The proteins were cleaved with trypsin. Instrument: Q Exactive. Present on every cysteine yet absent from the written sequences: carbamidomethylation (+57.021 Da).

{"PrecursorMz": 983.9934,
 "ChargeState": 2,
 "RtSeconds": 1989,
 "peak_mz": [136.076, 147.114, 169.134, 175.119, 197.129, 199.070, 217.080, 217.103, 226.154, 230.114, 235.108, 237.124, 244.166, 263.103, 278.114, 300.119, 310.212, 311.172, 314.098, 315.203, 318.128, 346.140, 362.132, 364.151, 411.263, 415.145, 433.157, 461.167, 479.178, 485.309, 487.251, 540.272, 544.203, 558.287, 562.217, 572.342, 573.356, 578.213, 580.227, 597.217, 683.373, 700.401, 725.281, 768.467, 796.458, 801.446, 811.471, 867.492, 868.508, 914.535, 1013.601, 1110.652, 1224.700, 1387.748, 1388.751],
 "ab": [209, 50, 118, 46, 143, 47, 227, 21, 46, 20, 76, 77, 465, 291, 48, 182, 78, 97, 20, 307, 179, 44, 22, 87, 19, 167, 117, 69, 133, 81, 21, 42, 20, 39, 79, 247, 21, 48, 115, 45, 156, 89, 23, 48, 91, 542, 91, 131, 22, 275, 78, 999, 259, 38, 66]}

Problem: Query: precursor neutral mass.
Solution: First m/z − 1.00728, then × 2: 1965.972 Da.

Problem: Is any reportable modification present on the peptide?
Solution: None.

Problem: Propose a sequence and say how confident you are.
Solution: FDTDTYNPVITQSGIAPK [99%]

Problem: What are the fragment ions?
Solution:
ion	m/z
imm Y	136.08
y1	147.11
PV-CO internal	169.13
PV internal	197.13
DT-H2O internal	199.07
DT internal	217.08
y2-H2O	226.15
TQ internal	230.11
a2	235.11
y2	244.17
b2	263.10
YN internal	278.11
TDT-H2O internal	300.12
PVI internal	310.21
NPV internal	311.17
y3	315.20
TDT internal	318.13
b3-H2O	346.14
b3	364.15
y4-NH3	411.26
DTDT internal	433.16
b4-H2O	461.17
b4	479.18
y5	485.31
b5-H2O	562.22
y6	572.34
b5	580.23
y7-NH3	683.37
y7	700.40
b6-H2O	725.28
y8	801.45
y9	914.54
y10	1013.60
y11	1110.65
y12	1224.70
y13	1387.75